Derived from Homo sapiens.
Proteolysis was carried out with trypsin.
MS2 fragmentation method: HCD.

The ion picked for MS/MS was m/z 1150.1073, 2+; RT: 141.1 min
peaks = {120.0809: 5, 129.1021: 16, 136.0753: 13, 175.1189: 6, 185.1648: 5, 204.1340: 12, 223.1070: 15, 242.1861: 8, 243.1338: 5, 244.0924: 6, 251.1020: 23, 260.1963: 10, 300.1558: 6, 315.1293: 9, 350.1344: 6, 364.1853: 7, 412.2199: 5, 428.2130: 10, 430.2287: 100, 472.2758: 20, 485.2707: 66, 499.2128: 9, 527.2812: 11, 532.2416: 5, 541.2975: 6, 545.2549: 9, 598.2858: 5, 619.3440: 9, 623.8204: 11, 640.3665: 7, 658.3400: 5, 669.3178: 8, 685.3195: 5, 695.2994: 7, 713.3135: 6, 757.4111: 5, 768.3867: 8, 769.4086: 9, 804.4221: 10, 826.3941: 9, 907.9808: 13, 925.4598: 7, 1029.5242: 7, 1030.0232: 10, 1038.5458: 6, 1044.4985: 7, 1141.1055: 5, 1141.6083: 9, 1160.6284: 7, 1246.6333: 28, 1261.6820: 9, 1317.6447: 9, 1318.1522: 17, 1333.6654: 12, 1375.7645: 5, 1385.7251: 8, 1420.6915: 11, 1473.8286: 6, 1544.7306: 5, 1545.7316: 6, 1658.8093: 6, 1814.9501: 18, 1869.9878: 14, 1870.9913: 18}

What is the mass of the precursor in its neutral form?
Multiplying (m/z − 1.00728) by 2 gives a neutral mass of 2298.200 Da.

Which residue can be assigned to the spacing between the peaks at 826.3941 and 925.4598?
The spacing comes out at 99.0657. That corresponds to valine (V), residue mass 99.0684.

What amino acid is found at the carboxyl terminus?
It is lysine (K).

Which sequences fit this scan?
{"LKGADPEDVITGAFKVLDPEGK": "confident"}

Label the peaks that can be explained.
120.08 [Imm-F] | 129.10 [y_1-H2O] | 204.13 [y_2] | 242.19 [b_2] | 244.09 [GAD internal] | 412.22 [y_4-H2O] | 430.23 [y_4] | 485.27 [b_5] | 545.25 [y_5] | 658.34 [y_6] | 757.41 [y_7] | 826.39 [b_8] | 907.98 [y_17^2] | 925.46 [b_9] | 1029.52 [y_20^2] | 1030.02 [y_20^2 13C] | 1038.55 [b_10] | 1141.11 [p-H2O^2] | 1141.61 [p-H2O^2 13C] | 1160.63 [y_11] | 1261.68 [y_12] | 1473.83 [y_14] | 1814.95 [y_17] | 1869.99 [b_18] | 1870.99 [b_18 13C]

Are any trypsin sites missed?
Uncut after K2 and K15; total 2.

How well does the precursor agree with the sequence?
The calculated m/z is 1150.1126, so the error is -4.6 ppm.